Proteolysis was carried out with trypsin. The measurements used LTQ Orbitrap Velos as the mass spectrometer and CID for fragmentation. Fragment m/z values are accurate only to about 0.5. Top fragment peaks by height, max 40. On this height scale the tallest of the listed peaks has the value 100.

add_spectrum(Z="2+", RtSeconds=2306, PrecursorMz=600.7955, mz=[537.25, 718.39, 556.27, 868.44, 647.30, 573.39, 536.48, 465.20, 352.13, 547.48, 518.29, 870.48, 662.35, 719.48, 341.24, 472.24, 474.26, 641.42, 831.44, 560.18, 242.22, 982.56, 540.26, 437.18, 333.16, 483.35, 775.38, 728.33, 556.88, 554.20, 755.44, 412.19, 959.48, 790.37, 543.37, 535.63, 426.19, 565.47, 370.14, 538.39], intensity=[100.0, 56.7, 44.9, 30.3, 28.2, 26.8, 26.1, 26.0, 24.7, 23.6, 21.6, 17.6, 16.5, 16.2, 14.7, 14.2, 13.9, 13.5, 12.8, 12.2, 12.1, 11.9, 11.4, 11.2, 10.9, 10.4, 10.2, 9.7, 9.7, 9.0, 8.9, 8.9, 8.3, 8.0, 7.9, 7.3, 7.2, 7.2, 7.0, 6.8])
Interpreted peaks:
  242.22 b_2
  333.16 y_3
  426.19 b_4
  465.20 b_5-H2O
  483.35 b_5
  540.26 b_6
  543.37 y_5-NH3
  560.18 y_5
  641.42 b_7
  718.39 y_7
  719.48 y_7 isotope
  755.44 b_8
  775.38 y_8
  868.44 b_9
  959.48 y_10
  982.56 b_10
Putative peptide: IQPSGGTNINEA [firm]
Modified residues: none; Formula: C49H81N15O20; Theoretical neutral mass: 1199.5782 Da; Precursor error: -1.5 ppm; Intensity explained: 35%; Bonds covered: 8 of 11; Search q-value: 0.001; Observed mass: 1199.576 Da; Peptide ends: one end was not made by the enzyme